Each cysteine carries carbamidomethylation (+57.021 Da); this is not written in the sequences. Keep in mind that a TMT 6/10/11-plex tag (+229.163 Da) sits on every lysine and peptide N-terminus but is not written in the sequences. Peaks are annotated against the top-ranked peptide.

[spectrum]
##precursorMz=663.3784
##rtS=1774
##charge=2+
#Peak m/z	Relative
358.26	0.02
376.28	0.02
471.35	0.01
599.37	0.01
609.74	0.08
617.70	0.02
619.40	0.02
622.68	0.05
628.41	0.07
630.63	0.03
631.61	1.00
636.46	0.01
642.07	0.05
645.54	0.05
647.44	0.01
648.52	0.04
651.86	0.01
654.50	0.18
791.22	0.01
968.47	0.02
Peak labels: 376.28 (y1 +K), 471.35 (b2 +QL), 645.54 (b4 +SS), 628.41 (b4-NH3), 654.50 (prec-H2O++)
First choice: QLSSM(+15.99)ASK
Certainty: 0.99
Modified residues: oxidation on M5
Explained intensity: 19%
Bond coverage: 3 of 7
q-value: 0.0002
Source protein: Lysosomal cobalamin transporter ABCD4 (ABCD4, O14678)
Location: 156-163
Protein's organism: Homo sapiens
Neutral mass: 1324.742 Da

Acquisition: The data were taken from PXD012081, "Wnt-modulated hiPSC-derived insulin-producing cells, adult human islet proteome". The sample is from Homo sapiens. Cells and islets lysed, FASP digestion, TMT 11-plex labelling, offline basic pH reversed-phase fractionation into 12 fractions; nanoLC (Accucore C18, 2.5 h gradient) on Orbitrap Fusion with multi-notch SPS-MS3 quantification. Sample conditions: run type: fraction series; material: hiPSC-derived pancreatic endocrine cells and adult pancreatic islets (mixed in TMT pool); extract: basic pH reversed-phase peptide fraction. Cleavage enzyme: trypsin. The mass spectrometer used was Orbitrap Fusion, with CID as the fragmentation method. The fragment scans are low resolution (about ±0.5 m/z).